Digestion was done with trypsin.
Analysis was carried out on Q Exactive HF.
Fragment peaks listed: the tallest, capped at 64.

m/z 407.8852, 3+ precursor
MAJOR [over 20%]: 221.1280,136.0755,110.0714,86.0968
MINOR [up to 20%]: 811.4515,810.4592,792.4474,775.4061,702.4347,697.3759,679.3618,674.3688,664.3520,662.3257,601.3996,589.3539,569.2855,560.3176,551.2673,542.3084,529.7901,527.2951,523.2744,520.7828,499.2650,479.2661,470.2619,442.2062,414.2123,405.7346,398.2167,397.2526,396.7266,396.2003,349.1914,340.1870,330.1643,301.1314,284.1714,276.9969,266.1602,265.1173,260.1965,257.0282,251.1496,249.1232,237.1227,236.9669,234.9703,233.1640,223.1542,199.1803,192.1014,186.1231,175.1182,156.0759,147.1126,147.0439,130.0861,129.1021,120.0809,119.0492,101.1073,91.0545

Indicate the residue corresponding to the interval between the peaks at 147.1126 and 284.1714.
The match is histidine (H): gap 137.0588, residue mass 137.0589.

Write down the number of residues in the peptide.
It contains 9 residues.

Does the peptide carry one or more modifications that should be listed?
No, there is none to report.

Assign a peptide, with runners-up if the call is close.
YTFLHYLHK
Reliability: firm, 99%

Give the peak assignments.
y1 147.1126, y2 284.1714, y3 397.2526, y4 560.3176, y5 697.3759, y5++ 349.1914, y6 810.4592, y6++ 405.7346, y7++ 479.2661, y8++ 529.7901, b2 265.1173, b5 662.3257, y1-H2O 129.1021, y1-NH3 130.0861, y2-H2O 266.1602, y4-H2O 542.3084, y8-H2O++ 520.7828, a2 237.1227, internal TF-CO 221.1280, internal LH-CO 223.1542, internal TF 249.1232, internal LH 251.1496, internal FLH 398.2167, internal LHY 414.2123, internal TFLH 499.2650, internal LHYL 527.2951, internal HYLH 551.2673, imm(L/I) 86.0968, imm(K) 101.1073, imm(H) 110.0714, imm(F) 120.0809, imm(Y) 136.0755

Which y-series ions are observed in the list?
y1, y2, y3, y4, y5, y6, y7 and y8.

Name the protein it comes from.
L-lysine N6-monooxygenase MbtG (BATR1942_02540, A0ABM5LUN7), residues 68 to 76.

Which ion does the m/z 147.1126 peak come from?
Ion y1 is the peak at m/z 147.1126: the last residue (K), charge 1+.

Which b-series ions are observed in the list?
b2 and b5.